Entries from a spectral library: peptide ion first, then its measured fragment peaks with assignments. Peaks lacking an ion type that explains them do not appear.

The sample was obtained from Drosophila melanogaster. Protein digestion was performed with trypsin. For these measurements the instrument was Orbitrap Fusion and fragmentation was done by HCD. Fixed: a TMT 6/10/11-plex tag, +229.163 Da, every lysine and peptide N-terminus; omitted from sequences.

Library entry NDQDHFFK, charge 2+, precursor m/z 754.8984
230.170 | 755 (tag ion)
257.140 | 24 (internal HF-CO)
285.134 | 47 (internal HF)
316.218 | 59 (a1)
344.213 | 186 (b1)
376.275 | 400 (y1)
400.162 | 27 (internal DHF)
420.196 | 57 (b5²⁺)
459.240 | 574 (b2)
523.344 | 485 (y2)
559.303 | 55 (a3)
587.299 | 131 (b3)
670.412 | 382 (y3)
684.315 | 24 (b4-H2O)
685.297 | 57 (b4-NH3)
702.326 | 999 (b4)
745.893 | 55 (p-H2O²⁺)
746.387 | 117 (p-NH3²⁺)
807.472 | 532 (y4)
811.390 | 139 (a5)
839.385 | 414 (b5)
922.499 | 96 (y5)
958.458 | 155 (a6)
986.453 | 226 (b6)
1032.548 | 34 (y6-H2O)
1033.531 | 57 (y6-NH3)
1050.557 | 107 (y6)
1105.527 | 41 (a7)
1133.521 | 85 (b7)
1165.583 | 52 (y7)
Assignment confidence: very high

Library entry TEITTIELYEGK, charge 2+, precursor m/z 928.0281
136.076 | 38 (imm Y)
215.139 | 32 (internal IT)
230.170 | 999 (tag ion)
243.134 | 34 (internal EI)
303.223 | 132 (a1)
331.218 | 261 (b1)
344.181 | 35 (internal EIT)
376.275 | 304 (y1)
432.265 | 211 (a2)
433.297 | 674 (y2)
442.249 | 47 (b2-H2O)
445.229 | 45 (internal EITT)
460.260 | 948 (b2)
544.329 | 48 (y3-H2O)
545.350 | 185 (a3)
562.340 | 352 (y3)
573.344 | 454 (b3)
646.397 | 53 (a4)
656.382 | 68 (b4-H2O)
674.392 | 371 (b4)
725.403 | 420 (y4)
747.445 | 89 (a5)
757.429 | 247 (b5-H2O)
775.440 | 474 (b5)
838.487 | 348 (y5)
860.529 | 76 (a6)
870.513 | 178 (b6-H2O)
888.524 | 293 (b6)
919.022 | 111 (p-H2O²⁺)
949.519 | 68 (y6-H2O)
967.530 | 385 (y6)
989.572 | 47 (a7)
999.557 | 39 (b7-H2O)
1017.566 | 645 (b7)
1080.614 | 182 (y7)
1130.650 | 284 (b8)
1181.661 | 181 (y8)
1265.712 | 35 (a9)
1282.709 | 245 (y9)
1293.713 | 99 (b9)
1395.793 | 93 (y10)
1422.757 | 91 (b10)
1524.834 | 55 (y11)
Assignment confidence: very high

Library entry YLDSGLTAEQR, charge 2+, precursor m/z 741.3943
158.093 | 96 (y1-NH3)
173.092 | 47 (internal TA)
175.119 | 401 (y1)
201.087 | 34 (internal AE)
230.170 | 875 (tag ion)
285.167 | 39 (y2-H2O)
286.151 | 191 (y2-NH3)
302.135 | 32 (internal TAE)
303.177 | 694 (y2)
365.239 | 293 (a1)
393.234 | 484 (b1)
415.194 | 31 (y3-NH3)
432.220 | 36 (y3)
478.323 | 65 (a2)
486.231 | 37 (y4-NH3)
503.257 | 74 (y4)
506.318 | 181 (b2)
604.305 | 70 (y5)
621.345 | 674 (b3)
708.377 | 120 (b4)
717.389 | 33 (y6)
732.389 | 76 (p-H2O²⁺)
747.388 | 35 (b5-H2O)
765.399 | 482 (b5)
774.411 | 104 (y7)
843.433 | 54 (y8-H2O)
850.488 | 151 (a6)
861.443 | 999 (y8)
878.483 | 326 (b6)
951.537 | 41 (a7)
961.520 | 137 (b7-H2O)
976.470 | 247 (y9)
979.531 | 199 (b7)
1032.557 | 80 (b8-H2O)
1050.567 | 131 (b8)
1089.554 | 316 (y10)
1151.615 | 47 (a9)
1179.610 | 184 (b9)
Assignment confidence: very high

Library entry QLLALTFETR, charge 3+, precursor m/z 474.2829
120.081 | 134 (imm F)
157.134 | 47 (internal LA-CO)
158.093 | 92 (y1-NH3)
175.119 | 165 (y1)
185.129 | 24 (internal LA)
187.145 | 27 (internal LT-CO)
197.129 | 13 (internal LT-H2O)
213.088 | 17 (internal ET-H2O)
215.140 | 27 (internal LT)
221.129 | 180 (internal TF-CO)
230.171 | 118 (tag ion)
231.098 | 12 (internal ET)
231.113 | 26 (internal TF-H2O)
249.124 | 98 (internal TF)
259.141 | 122 (y2-NH3)
268.166 | 19 (internal ALT-H2O)
276.167 | 441 (y2)
277.119 | 44 (internal FE)
286.177 | 19 (internal ALT)
327.167 | 18 (y5²⁺)
330.235 | 148 (a1)
358.229 | 877 (b1)
378.167 | 33 (internal TFE)
387.200 | 37 (y3-H2O)
388.184 | 29 (y3-NH3)
405.210 | 183 (y3)
443.319 | 154 (a2)
471.314 | 999 (b2)
535.253 | 26 (y4-NH3)
552.279 | 291 (y4)
556.404 | 75 (a3)
584.399 | 630 (b3)
627.441 | 40 (a4)
635.317 | 23 (y5-H2O)
653.328 | 365 (y5)
655.436 | 507 (b4)
748.402 | 36 (y6-H2O)
766.412 | 94 (y6)
768.521 | 44 (b5)
819.439 | 42 (y7-H2O)
837.450 | 80 (y7)
838.453 | 86 (y7 isotope)
Assignment confidence: very high

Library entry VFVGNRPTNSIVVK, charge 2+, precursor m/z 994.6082
230.170 | 999 (tag ion)
301.243 | 194 (a1)
329.238 | 298 (b1)
376.275 | 748 (y1)
400.182 | 41 (internal PTNS)
448.312 | 54 (a2)
475.344 | 388 (y2)
476.307 | 290 (b2)
547.380 | 53 (a3)
574.412 | 245 (y3)
575.375 | 191 (b3)
632.397 | 71 (b4)
651.362 | 66 (b10²⁺)
687.496 | 44 (y4)
707.901 | 82 (b11²⁺)
708.405 | 102 (b11²⁺ isotope)
746.439 | 61 (b5)
757.435 | 94 (b12²⁺)
757.938 | 133 (b12²⁺ isotope)
774.528 | 54 (y5)
874.546 | 46 (a6)
885.514 | 148 (b6-NH3)
902.541 | 143 (b6)
972.597 | 44 (y7-NH3)
985.600 | 57 (p-H2O²⁺)
986.096 | 331 (p-NH3²⁺)
986.595 | 589 (p-NH3²⁺ isotope)
1086.672 | 192 (y8)
1413.838 | 50 (y11)
1414.844 | 54 (y11 isotope)
1659.968 | 42 (y13)
Assignment confidence: very high